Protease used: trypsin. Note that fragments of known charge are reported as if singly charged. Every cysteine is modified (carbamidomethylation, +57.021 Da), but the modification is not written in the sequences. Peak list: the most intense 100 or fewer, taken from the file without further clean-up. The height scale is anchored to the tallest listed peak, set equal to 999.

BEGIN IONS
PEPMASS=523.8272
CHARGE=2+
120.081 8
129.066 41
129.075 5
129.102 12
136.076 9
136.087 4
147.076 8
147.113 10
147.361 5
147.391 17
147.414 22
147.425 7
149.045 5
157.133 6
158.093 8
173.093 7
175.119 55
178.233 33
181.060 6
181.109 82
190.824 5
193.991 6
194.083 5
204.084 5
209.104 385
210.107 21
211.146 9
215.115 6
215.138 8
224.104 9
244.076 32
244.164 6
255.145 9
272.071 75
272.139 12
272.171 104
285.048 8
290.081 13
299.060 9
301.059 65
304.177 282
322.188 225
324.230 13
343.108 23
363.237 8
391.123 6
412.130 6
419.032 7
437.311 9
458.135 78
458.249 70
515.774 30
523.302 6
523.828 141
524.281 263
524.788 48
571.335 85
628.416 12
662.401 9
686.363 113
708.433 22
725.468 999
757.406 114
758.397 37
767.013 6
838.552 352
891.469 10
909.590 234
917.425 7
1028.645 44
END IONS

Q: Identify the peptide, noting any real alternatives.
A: HAIPIIIGGR [0.99]

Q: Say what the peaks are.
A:
725.47  y7
209.10  b2
838.55  y8
304.18  b3-H2O
909.59  y9
322.19  b3
523.83  parent²⁺
181.11  a2
175.12  y1
210.11  b2 iso1
324.23  int. IPI
628.42  y6
272.14  y3-NH3
437.31  int. IPII
211.15  int. IP
158.09  y1-NH3
363.24  y7²⁺
215.12  y2-NH3

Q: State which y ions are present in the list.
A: y1, y6, y7, y8 and y9.

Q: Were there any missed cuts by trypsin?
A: Count: 0.

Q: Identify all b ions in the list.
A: b2 and b3.